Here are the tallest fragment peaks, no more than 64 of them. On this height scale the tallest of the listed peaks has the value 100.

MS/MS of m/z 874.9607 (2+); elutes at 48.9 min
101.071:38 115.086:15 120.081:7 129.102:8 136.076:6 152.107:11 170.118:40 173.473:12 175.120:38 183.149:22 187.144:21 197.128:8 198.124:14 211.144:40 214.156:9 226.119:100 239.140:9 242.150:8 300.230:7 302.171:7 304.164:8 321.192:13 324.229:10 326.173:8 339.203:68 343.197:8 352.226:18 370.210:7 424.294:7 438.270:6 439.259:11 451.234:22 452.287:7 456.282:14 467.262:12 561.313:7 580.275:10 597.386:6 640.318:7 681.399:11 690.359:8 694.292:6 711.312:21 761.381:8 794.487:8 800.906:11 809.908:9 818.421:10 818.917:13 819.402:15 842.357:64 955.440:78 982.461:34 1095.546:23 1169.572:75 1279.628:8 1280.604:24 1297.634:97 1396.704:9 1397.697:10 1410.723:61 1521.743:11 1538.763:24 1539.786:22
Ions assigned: 175.12 -> y1; 304.16 -> y2; 451.23 -> y3; 580.28 -> y4; 711.31 -> y5; 842.36 -> y6; 955.44 -> y7; 1169.57 -> y8; 1297.63 -> y9; 1410.72 -> y10; 1538.76 -> y11; 818.42 -> y12^2; 211.14 -> b2; 339.20 -> b3; 452.29 -> b4; 794.49 -> b6; 694.29 -> y5-NH3; 1279.63 -> y9-H2O; 1280.60 -> y9-NH3; 640.32 -> y9-H2O^2; 1521.74 -> y11-NH3; 761.38 -> y11-NH3^2; 809.91 -> y12-NH3^2; 321.19 -> b3-H2O; 183.15 -> a2; 424.29 -> a4; 198.12 -> int. PQ-CO; 214.16 -> int. QI-CO; 226.12 -> int. PQ; 242.15 -> int. QI; 343.20 -> int. QK[hydroxyisobutyryl]; 370.21 -> int. QIQ; 456.28 -> int. IQK[hydroxyisobutyryl]; 467.26 -> int. PQIQ; 681.40 -> int. PQIQK[hydroxyisobutyryl]; 101.07 -> imm. Q; 120.08 -> imm. F; 818.92 -> y12^2 M+1
Peptide: LPQIQK[hydroxyisobutyryl]IMMEFER (strong)
Modified residues: hydroxyisobutyrylation on K6 | Calculated mass: 1747.9001 Da | Intensity explained: 74% | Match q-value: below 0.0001 | Source protein: Charged multivesicular body protein 2a (Chmp2a, Q9DB34) | Residues: 119-131 | Organism: Mus musculus | Order not shown by the fragments: none

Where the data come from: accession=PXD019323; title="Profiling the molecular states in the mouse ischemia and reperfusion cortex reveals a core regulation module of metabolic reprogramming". Biological source: Mus musculus. Brain tissue lysed in 8 M urea, reduced, alkylated, trypsin digested; lactylpeptides enriched with pan anti-lactyllysine antibody beads; nanoLC (EASY-nLC 1000, 15 cm C18) on Q Exactive Plus, DDA top 12. Digestion was done with trypsin. The measurements used Q Exactive Plus as the mass spectrometer and HCD for fragmentation.